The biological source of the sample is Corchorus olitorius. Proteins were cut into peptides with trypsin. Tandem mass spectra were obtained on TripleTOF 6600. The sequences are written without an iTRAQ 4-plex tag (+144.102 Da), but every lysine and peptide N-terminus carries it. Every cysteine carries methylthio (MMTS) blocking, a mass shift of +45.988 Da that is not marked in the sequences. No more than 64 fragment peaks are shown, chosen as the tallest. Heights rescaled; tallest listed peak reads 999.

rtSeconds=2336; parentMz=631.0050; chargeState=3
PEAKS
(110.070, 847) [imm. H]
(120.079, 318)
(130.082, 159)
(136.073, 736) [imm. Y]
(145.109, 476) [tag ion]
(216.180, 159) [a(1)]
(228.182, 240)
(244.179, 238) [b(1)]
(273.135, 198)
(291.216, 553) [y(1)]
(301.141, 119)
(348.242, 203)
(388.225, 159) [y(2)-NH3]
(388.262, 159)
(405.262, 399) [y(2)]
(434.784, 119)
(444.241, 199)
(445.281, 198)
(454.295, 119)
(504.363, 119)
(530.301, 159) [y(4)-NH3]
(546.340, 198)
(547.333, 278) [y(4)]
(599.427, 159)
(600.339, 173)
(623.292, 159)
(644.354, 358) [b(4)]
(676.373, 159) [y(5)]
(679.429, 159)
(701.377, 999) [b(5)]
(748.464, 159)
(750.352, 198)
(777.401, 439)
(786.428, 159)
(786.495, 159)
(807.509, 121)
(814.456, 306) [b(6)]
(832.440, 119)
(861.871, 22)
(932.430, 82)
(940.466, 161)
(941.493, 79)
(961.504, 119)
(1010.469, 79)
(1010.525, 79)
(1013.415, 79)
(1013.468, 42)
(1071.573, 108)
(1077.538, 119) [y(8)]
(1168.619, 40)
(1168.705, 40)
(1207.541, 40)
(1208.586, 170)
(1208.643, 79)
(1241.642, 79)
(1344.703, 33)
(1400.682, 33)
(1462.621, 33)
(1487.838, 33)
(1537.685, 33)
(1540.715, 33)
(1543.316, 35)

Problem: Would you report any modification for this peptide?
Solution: None.

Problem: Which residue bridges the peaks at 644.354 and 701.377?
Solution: Delta = 57.023; match: glycine (G) (residue mass 57.021).

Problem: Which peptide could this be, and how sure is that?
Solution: {"VVWDGIHYTEAANK": "confident"}

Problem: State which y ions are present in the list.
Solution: y1, y2, y4, y5 and y8.

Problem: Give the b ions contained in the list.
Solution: b1, b4, b5 and b6.

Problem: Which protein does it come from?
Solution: Lipase, GDSL (COLO4_35918, A0A1R3GBW3), residues 234 to 247.

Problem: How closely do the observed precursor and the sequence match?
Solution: The m/z calculates to 631.0033, so the error is +2.8 ppm.